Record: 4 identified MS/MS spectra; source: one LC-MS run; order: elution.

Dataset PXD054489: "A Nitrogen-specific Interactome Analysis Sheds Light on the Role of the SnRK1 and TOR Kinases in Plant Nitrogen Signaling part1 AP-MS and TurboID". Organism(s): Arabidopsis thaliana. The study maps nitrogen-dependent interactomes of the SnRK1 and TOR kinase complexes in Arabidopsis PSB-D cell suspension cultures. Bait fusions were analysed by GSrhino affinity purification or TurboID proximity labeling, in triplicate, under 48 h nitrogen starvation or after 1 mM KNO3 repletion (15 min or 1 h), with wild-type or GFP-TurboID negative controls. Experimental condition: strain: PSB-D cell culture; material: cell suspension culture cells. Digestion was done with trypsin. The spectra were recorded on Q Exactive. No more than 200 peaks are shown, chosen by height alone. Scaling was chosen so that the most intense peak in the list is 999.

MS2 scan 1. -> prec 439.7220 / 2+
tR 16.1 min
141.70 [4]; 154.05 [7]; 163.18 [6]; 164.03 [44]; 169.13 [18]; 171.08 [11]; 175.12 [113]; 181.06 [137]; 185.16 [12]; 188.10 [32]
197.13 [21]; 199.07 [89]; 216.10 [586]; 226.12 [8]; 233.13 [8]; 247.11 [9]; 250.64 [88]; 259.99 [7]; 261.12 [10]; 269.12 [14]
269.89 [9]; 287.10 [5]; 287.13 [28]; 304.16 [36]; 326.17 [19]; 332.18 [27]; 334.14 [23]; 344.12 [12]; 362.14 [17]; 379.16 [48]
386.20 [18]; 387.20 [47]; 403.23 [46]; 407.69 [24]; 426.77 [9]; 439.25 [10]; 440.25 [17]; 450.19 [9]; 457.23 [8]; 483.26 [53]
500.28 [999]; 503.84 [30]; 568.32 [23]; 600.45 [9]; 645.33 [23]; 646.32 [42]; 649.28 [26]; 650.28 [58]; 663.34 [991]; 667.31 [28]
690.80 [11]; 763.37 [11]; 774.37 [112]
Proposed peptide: SQYPVER - secure, 99%
PTMs: none; Intensity explained: 86%; Bond coverage: 5 of 6; Order taken from the database: S1-Q2
Annotation: int PV-CO at 169.13; y1 at 175.12; a2 at 188.10; int PV at 197.13; b2-NH3 at 199.07; b2 at 216.10; int YP-CO at 233.13; y4++ at 250.64; int YP at 261.12; y2-NH3 at 287.13; y2 at 304.16; int PVE at 326.17; y5++ at 332.18; b3-NH3 at 362.14; b3 at 379.16; y3-NH3 at 386.20; y6-H2O++ at 387.20; y3 at 403.23; y4-NH3 at 483.26; y4 at 500.28; y5-H2O at 645.33; y5-NH3 at 646.32; y5 at 663.34; y6-NH3 at 774.37

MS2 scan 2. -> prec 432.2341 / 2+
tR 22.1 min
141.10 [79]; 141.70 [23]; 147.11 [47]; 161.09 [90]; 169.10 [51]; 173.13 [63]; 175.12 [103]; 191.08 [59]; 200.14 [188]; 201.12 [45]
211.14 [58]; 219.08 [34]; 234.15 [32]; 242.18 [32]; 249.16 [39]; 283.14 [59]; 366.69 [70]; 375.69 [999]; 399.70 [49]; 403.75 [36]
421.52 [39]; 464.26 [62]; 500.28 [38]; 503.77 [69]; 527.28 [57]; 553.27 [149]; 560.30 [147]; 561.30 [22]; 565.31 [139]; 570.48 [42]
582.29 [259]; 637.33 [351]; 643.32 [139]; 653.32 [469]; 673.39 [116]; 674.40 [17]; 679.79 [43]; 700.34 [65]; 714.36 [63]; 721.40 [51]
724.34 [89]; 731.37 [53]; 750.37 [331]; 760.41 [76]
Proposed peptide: LPASGFGSK - probable, 95%
PTMs: none; Intensity explained: 47%; Bond coverage: 5 of 8; Order taken from the database: S4-G7
Annotation: int PA-CO at 141.10; y1 at 147.11; int PA at 169.10; b2 at 211.14; y2 at 234.15; y8-H2O++ at 366.69; y8++ at 375.69; y6 at 582.29; y7 at 653.32; y8 at 750.37

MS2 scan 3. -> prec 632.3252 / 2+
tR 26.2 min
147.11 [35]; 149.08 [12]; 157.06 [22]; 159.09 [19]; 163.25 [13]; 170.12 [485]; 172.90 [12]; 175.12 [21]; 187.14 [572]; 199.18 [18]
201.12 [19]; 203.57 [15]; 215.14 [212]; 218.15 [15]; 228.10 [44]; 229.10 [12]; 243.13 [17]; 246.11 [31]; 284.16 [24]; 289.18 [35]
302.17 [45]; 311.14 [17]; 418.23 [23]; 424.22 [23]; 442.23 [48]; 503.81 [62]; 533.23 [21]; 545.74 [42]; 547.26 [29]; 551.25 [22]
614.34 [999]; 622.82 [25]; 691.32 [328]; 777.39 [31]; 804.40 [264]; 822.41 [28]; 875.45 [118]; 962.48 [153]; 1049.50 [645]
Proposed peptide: TLSSALGSEEAAK - secure, 99%
PTMs: none; Intensity explained: 58%; Bond coverage: 10 of 12; Order taken from the database: T1-L2, G7-S8
Annotation: y1 at 147.11; a2 at 187.14; y2-NH3 at 201.12; b2 at 215.14; y2 at 218.15; int SSA-H2O at 228.10; int SSA-H2O 13C at 229.10; int SSA at 246.11; b3-H2O at 284.16; y3 at 289.18; b3 at 302.17; y4 at 418.23; b5-H2O at 442.23; y5 at 547.26; y7 at 691.32; y8 at 804.40; y9 at 875.45; y10 at 962.48; y11 at 1049.50

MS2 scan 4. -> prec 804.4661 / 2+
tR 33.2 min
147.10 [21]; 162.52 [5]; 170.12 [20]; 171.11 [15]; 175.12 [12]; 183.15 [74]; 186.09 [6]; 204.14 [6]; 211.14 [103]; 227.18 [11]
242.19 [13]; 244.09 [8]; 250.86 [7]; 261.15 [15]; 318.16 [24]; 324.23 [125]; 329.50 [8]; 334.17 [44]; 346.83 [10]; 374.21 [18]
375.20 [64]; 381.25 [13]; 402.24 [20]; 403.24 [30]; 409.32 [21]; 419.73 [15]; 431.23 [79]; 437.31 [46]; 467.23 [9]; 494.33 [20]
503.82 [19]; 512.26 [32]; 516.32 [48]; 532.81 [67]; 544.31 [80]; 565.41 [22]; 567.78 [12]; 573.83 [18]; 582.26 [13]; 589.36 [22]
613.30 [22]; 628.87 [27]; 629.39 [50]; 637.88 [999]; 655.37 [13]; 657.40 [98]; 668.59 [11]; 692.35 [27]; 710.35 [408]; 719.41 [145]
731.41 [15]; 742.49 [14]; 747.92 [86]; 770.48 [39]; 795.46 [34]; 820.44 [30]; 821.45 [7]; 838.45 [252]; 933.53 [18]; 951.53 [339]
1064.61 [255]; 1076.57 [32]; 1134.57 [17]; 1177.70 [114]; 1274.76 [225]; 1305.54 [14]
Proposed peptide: IGYPIIIKPTHGGGGK - secure, 99%
PTMs: none; Intensity explained: 91%; Bond coverage: 14 of 15; Order taken from the database: none
Annotation: b2 at 171.11; int PI-CO at 183.15; y2 at 204.14; int PI at 211.14; int II at 227.18; int IK at 242.19; y3 at 261.15; int PII at 324.23; b3 at 334.17; int YPI at 374.21; y5 at 375.20; a4 at 403.24; y9++ at 419.73; b4 at 431.23; int PIII at 437.31; y6 at 512.26; a5 at 516.32; y11++ at 532.81; b5 at 544.31; int PIIIK at 565.41; y12++ at 589.36; y7 at 613.30; y13-H2O++ at 628.87; y13++ at 637.88; b6 at 657.40; y8-H2O at 692.35; y8 at 710.35; y14++ at 719.41; b15++ at 731.41; a7 at 742.49; y15++ at 747.92; b7 at 770.48; precursor-H2O++ at 795.46; y9-H2O at 820.44; y9 at 838.45; y10-H2O at 933.53; y10 at 951.53; y11 at 1064.61; y12 at 1177.70; y13 at 1274.76